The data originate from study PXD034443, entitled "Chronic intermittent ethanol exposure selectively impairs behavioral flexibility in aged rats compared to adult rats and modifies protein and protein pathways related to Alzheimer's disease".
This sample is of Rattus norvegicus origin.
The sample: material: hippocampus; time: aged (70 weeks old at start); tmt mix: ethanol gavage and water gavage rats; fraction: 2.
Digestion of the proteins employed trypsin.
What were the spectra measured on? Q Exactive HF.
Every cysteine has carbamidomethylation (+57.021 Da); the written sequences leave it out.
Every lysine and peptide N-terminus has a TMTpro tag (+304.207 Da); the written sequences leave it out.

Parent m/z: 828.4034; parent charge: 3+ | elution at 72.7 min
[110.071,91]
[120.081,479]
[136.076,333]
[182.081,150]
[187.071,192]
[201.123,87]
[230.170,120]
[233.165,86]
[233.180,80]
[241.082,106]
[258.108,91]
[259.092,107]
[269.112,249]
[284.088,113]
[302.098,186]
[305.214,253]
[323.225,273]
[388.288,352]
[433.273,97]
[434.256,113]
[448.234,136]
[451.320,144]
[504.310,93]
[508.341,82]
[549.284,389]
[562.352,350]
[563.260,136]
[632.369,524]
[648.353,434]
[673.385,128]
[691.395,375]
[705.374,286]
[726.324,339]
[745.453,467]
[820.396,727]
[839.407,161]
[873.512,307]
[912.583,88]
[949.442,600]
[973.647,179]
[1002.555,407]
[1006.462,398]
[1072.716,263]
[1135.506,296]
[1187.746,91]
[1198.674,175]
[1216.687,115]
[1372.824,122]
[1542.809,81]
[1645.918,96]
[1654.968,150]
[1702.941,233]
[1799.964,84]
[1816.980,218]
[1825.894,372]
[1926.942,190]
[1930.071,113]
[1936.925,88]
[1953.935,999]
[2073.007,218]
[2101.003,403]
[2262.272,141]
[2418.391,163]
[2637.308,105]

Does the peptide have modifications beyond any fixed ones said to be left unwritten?
No modification to report.

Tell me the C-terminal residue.
Tyrosine, written Y.

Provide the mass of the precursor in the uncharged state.
Mass (neutral) 2482.188 Da, computed as (m/z − 1.00728) × 3.

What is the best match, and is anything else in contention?
1) EDVGDEGEEEKEFISY: 99%

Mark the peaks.
120.081 imm. F, 136.076 imm. Y, 182.081 y1, 269.112 y2, 284.088 internal GDE-18, 302.098 internal GDE, 305.214 tag ion, 434.256 b1, 549.284 b2, 648.353 b3, 673.385 internal EEK-18, 691.395 internal EEK, 705.374 b4, 820.396 b5, 949.442 b6, 1006.462 b7, 1135.506 b8, 1825.894 b11, 1936.925 b12-18

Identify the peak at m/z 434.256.
You are looking at b1 at m/z 434.256, which corresponds to the first residue (E), charge 1+.

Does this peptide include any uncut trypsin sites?
Total missed: 1 (after K11).